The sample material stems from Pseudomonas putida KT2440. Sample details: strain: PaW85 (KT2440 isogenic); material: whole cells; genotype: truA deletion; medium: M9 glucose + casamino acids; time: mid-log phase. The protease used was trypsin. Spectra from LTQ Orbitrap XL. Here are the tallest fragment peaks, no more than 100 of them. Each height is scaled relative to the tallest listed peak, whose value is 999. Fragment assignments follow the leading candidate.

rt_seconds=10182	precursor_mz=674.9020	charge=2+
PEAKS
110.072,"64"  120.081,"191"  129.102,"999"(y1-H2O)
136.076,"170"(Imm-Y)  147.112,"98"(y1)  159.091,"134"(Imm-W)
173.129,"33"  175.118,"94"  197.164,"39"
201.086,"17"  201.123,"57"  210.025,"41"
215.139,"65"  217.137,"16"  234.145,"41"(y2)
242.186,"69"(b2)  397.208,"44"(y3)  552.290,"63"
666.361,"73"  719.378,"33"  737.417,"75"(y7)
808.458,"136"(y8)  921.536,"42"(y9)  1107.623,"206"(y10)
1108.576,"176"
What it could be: {"KIWLAGLGIYSK": "99%"}
Molecular formula: C66H105N15O15
Precursor error: -1.5 ppm
Matched intensity: 68%
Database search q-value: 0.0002
Organism: Pseudomonas putida
Neutral mass: 1347.789 Da
Residues whose order the peaks leave open: K1-I2, G6-I9